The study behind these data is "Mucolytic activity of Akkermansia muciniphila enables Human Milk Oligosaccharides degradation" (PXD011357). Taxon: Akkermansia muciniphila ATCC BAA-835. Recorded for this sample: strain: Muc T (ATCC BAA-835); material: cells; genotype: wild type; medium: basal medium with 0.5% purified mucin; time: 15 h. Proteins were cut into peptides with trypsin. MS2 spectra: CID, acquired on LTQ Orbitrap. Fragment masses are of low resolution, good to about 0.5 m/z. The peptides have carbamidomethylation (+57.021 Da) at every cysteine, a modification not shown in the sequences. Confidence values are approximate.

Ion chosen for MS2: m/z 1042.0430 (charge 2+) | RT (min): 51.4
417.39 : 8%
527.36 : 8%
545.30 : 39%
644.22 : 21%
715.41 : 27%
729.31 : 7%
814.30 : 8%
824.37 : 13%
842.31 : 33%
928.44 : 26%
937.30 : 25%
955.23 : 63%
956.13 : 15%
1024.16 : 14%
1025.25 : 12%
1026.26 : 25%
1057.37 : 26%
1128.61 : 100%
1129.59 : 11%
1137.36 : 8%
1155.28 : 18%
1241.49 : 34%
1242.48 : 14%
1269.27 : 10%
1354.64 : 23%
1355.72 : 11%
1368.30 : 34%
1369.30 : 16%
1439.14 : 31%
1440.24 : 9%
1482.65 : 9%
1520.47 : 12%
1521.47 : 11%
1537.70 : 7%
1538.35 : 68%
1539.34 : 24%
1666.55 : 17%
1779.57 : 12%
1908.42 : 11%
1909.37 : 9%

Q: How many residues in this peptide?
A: It contains 19 residues.

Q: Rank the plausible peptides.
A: SPETDAQLIAENVAVQLER
Probability: 99%
Other candidates: none in contention

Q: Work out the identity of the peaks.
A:
545.30,y4
644.22,y5
715.41,y6
729.31,b7
824.37,b8-H2O
842.31,b8
928.44,y8
937.30,b9-H2O
955.23,b9
956.13,b9 isotope
1026.26,b10
1057.37,y9
1128.61,y10
1129.59,y10 isotope
1137.36,b11-H2O
1155.28,b11
1241.49,y11
1242.48,y11 isotope
1269.27,b12
1354.64,y12
1355.72,y12 isotope
1368.30,b13
1369.30,b13 isotope
1482.65,y13
1520.47,b15-H2O
1521.47,b15-H2O isotope
1538.35,b15
1539.34,b15 isotope
1666.55,b16
1779.57,b17

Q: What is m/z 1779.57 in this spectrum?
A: The annotation at m/z 1779.57 is b17, which stands for the first 17 residues (SPETDAQLIAENVAVQL), charge 1+.

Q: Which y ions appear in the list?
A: y4, y5, y6, y8, y9, y10, y11, y12 and y13.

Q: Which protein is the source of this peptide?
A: Small ribosomal subunit protein uS3 (rpsC, B2UMT3), residues 110 to 128.